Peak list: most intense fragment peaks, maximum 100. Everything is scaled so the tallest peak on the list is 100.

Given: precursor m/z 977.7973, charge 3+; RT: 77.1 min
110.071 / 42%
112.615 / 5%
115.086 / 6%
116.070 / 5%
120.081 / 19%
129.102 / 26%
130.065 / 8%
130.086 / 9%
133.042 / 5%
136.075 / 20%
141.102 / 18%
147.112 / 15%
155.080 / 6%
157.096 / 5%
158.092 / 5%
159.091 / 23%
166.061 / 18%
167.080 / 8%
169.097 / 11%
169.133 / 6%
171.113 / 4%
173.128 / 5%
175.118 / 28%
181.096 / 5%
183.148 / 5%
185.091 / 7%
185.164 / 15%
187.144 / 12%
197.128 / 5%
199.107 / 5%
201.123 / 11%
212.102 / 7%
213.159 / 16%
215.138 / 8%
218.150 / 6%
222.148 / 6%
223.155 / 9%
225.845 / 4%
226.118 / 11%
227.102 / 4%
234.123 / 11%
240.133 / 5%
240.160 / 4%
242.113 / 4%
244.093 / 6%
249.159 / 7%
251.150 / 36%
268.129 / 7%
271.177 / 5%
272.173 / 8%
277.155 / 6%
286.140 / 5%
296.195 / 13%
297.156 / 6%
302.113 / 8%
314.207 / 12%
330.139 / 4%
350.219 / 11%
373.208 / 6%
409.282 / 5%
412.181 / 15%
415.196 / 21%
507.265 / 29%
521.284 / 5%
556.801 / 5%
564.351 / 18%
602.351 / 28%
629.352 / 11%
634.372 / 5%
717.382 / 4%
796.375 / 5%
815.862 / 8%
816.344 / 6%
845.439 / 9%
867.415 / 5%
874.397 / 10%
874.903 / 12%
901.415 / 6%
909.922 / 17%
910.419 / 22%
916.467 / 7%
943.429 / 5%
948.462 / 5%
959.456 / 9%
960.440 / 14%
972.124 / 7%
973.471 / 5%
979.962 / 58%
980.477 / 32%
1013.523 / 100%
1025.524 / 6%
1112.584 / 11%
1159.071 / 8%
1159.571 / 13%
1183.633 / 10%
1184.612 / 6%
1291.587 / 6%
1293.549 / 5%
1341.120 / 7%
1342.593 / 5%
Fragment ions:
y1	147.11
y3	373.21
y11	1293.55
y22^2	1291.59
y23^2	1341.12
b2	251.15
b3	350.22
b5	521.28
b6	634.37
y1-H2O	129.10
y1-NH3	130.09
y8-NH3	943.43
a2	223.16
parent-NH3^3	972.12
imm. H	110.07
imm. F	120.08
imm. W	159.09
Ranked matches:
* IHVGNISLVDQFEWDMSEKENSPEK	fair
Neutral mass: 2930.370 Da

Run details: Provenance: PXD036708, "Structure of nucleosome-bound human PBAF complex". The specimen is from Homo sapiens. Sample details: strain: Expi293F; material: purified recombinant PBAF complex bound to acetylated nucleosome; treatment: DSS cross-linking with ADP-BeF3. Proteins were digested with trypsin. The instrument was Q Exactive, and the fragmentation method was HCD.